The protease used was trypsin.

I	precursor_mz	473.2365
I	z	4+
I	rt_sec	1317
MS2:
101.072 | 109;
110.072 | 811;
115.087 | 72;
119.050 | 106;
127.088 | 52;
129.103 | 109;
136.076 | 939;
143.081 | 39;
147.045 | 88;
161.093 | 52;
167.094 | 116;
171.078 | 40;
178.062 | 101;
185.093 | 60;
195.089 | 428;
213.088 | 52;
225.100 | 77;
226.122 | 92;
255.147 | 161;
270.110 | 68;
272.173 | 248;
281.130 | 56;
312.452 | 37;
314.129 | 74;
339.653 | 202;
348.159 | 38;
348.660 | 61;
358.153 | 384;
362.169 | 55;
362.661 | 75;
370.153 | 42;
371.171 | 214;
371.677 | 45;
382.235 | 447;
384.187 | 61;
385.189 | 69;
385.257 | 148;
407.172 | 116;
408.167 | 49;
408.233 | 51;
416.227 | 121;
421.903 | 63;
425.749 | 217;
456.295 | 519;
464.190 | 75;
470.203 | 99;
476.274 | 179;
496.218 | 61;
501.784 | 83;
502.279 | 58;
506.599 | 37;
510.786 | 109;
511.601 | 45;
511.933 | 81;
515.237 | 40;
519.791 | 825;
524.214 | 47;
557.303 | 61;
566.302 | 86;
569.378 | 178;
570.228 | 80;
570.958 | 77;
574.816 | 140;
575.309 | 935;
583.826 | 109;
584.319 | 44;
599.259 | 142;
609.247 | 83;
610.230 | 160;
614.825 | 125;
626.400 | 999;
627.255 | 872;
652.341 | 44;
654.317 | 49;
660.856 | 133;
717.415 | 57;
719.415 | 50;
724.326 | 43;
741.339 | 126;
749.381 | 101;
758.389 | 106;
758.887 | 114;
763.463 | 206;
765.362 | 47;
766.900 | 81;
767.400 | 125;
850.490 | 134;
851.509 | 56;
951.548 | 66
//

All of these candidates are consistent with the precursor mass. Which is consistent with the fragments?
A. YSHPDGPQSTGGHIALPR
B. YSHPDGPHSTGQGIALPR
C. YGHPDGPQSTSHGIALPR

YGHPDGPQSTSHGIALPR, labeled C. b and y ions matched: 6 for A, 5 for B and 23 for C.

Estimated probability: 99%
Assigned peaks: 626.400 -> y6 | 136.076 -> imm. Y | 575.309 -> y11-NH3++ | 627.255 -> b6 | 519.791 -> y10++ | 110.072 -> imm. H | 456.295 -> y4 | 382.235 -> y7++ | 195.089 -> internal GH | 358.153 -> b3 | 272.173 -> y2 | 425.749 -> y8++ | 763.463 -> y7 | 476.274 -> y9++ | 569.378 -> y5 | 255.147 -> y2-NH3 | 385.257 -> y3 | 599.259 -> a6 | 574.816 -> y11-H2O++ | 850.490 -> y8 | 660.856 -> y13++ | 767.400 -> y15++ iso1 | 167.094 -> internal GH-CO | 407.172 -> internal GHPD | 758.887 -> y15-NH3++ iso1 | 101.072 -> imm. Q | 510.786 -> y10-H2O++ | 583.826 -> y11++ | 758.389 -> y15-NH3++ | 470.203 -> b9++ | 226.122 -> internal PQ | 609.247 -> b6-H2O | 511.933 -> y15+++ iso1 | 766.900 -> y15++ | 570.228 -> b5 | 225.100 -> internal SH | 362.661 -> b7++ | 314.129 -> b6++ | 270.110 -> internal PDG | 951.548 -> y9 | 421.903 -> y12+++ | 185.093 -> internal PD-CO | 213.088 -> internal PD | 511.601 -> y15+++ | 652.341 -> y13-NH3++